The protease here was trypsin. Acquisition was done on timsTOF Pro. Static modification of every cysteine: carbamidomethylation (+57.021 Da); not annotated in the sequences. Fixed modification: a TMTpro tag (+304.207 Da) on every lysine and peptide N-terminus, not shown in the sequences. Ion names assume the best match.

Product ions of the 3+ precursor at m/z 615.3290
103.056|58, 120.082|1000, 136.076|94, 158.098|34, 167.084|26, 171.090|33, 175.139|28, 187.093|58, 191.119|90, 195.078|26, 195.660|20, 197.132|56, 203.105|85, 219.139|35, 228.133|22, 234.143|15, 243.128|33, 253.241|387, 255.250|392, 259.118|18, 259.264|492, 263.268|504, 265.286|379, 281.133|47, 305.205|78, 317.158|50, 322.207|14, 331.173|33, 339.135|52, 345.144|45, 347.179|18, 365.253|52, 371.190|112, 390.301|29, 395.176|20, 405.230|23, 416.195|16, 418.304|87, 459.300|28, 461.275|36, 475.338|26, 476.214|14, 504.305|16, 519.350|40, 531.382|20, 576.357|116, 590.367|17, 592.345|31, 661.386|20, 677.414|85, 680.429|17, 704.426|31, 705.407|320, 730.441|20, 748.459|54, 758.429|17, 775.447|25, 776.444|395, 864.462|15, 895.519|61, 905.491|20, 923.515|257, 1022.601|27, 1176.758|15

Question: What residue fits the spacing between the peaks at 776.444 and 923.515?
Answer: Between the peaks lies a gap of 147.071, matching phenylalanine (F), for which the residue mass is 147.068.

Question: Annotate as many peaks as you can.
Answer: {"b1 +I": 418.30, "b2 +T": 519.35, "b3 +G": 576.36, "b4 +E": 705.41, "b5 +A": 776.44, "b6 +F": 923.52, "b7 +V": 1022.60, "y3-H2O": 371.19, "b5-H2O": 758.43, "b6-H2O": 905.49, "a1": 390.30, "a4": 677.41, "a6": 895.52, "imm(F)": 120.08}

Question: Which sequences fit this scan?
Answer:
* ITGEAFVQFASQEL (prob. 0.99)

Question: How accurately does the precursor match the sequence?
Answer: -2.0 ppm, based on a calculated m/z of 615.3302.

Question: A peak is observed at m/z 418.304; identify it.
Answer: m/z 418.304 is labelled b1, which refers to the first residue (I), charge 1+.

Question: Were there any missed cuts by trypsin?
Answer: No missed cleavages.